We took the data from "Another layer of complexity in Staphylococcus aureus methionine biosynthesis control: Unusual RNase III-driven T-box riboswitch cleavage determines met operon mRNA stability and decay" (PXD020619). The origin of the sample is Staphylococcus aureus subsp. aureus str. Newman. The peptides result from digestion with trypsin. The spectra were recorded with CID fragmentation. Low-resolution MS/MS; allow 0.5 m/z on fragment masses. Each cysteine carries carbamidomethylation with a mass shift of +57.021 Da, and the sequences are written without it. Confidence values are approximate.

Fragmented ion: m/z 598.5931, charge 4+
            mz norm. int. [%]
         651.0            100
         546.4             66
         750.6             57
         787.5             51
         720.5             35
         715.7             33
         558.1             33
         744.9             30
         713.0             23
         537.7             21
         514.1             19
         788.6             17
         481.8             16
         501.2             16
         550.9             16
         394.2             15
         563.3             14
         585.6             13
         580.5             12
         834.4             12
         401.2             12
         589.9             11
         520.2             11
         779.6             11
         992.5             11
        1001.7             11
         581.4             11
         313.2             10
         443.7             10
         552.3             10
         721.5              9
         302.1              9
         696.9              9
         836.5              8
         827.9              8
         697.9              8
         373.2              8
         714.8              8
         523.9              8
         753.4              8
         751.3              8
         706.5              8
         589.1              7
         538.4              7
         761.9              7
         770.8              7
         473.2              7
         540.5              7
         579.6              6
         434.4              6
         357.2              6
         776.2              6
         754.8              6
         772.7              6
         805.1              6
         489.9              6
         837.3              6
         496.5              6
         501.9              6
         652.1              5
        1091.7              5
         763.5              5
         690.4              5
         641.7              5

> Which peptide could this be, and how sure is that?
AAITHLLNQEISVDVPATLLHK(+8.01), 0.99

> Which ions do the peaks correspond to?
y12^2 651.0; b10^2 546.4; y20^3 750.6; y7 787.5; b7 720.5; y13^2 715.7; y15^3 558.1; y19^3 713.0; y7 isotope 788.6; b9^2 481.8; y9^2 or y4-NH3 501.2; y10^2 550.9; y11-H2O^2 585.6; b8 834.4; y14^3 520.2; y14^2 779.6; y9 1001.7; b7 isotope 721.5; y15^2 836.5; b14^2 753.4; b4 357.2; b10 1091.7; y6 690.4

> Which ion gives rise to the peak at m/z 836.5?
m/z 836.5: y15^2, the last 15 residues (NQEISVDVPATLLHK), charge 2+.

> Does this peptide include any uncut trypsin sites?
None present.

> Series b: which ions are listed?
b4, b7, b8, b9, b10 and b14.

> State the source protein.
Glucosamine-6-phosphate deaminase (nagB, A6QEM2), residues 205 to 226.